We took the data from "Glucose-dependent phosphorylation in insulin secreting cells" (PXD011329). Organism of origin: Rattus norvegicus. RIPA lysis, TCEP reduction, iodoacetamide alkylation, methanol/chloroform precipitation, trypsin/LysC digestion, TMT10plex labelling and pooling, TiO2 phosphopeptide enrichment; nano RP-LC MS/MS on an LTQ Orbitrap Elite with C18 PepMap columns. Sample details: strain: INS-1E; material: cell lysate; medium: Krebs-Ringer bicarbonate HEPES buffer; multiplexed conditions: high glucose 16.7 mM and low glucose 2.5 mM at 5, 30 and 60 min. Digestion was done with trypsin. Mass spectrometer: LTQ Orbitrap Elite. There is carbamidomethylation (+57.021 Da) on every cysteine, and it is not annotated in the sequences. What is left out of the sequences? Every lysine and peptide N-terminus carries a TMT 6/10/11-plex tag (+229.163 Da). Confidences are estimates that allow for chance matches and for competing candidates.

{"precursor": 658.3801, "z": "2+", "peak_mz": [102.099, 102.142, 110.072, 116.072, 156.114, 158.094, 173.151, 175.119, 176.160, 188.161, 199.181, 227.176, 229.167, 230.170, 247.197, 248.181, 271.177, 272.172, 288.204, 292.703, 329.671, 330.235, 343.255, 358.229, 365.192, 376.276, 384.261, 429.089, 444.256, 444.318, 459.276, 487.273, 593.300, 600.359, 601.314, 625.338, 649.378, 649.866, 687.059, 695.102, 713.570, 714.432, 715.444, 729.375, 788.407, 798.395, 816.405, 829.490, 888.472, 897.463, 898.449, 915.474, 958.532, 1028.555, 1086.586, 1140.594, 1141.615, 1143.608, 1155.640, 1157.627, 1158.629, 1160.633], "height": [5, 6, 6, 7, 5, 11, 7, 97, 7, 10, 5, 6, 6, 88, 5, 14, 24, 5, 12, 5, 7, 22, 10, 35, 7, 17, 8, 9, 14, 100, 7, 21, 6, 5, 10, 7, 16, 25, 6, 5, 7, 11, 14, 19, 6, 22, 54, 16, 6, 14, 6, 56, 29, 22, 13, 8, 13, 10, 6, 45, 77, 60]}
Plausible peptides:
#1 QENGASVILR (99%)
Modified residues: only the fixed ones | Intensity explained: 55% | Bond coverage: 8 of 9 | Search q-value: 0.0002 | Stretches of unproven order: G4-A5
Labelled peaks: y_1-NH3 at 158.09; y_1 at 175.12; IL-CO internal at 199.18; IL internal at 227.18; intact tag at 230.17; y_2-NH3 at 271.18; y_2 at 288.20; a_1 at 330.24; b_1 at 358.23; y_3-NH3 at 384.26; a_2 at 459.28; b_2 at 487.27; b_3 at 601.31; prec-H2O++ at 649.38; prec-NH3++ at 649.87; y_7 at 715.44; b_5 at 729.38; a_6 at 788.41; b_6-H2O at 798.40; b_6 at 816.41; y_8 at 829.49; b_7-H2O at 897.46; b_7-NH3 at 898.45; b_7 at 915.47; y_9 at 958.53; b_8 at 1028.56